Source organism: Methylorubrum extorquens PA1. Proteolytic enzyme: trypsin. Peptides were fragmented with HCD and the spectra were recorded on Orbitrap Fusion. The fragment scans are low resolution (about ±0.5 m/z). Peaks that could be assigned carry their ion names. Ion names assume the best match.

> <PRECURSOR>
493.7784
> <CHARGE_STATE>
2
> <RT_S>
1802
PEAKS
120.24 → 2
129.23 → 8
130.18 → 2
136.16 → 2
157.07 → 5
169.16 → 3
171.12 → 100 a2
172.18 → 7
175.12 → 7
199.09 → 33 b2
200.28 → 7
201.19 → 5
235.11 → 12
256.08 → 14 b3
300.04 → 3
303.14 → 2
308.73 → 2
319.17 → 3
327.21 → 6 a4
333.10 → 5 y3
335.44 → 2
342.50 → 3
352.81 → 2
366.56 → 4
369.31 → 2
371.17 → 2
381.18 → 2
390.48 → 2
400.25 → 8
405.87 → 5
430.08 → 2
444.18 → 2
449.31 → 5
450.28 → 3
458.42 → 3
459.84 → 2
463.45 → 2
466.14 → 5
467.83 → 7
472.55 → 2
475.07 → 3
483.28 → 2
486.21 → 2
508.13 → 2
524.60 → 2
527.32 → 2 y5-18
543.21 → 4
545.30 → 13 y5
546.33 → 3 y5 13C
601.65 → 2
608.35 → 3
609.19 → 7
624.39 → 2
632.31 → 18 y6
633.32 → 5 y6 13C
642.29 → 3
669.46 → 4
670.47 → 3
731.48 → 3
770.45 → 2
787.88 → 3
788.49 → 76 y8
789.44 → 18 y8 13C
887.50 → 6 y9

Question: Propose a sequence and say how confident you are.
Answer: VVGVSPDSVK
Certainty: 99%

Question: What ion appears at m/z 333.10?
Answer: It is y3 at m/z 333.10: the last 3 residues (SVK), charge 1+.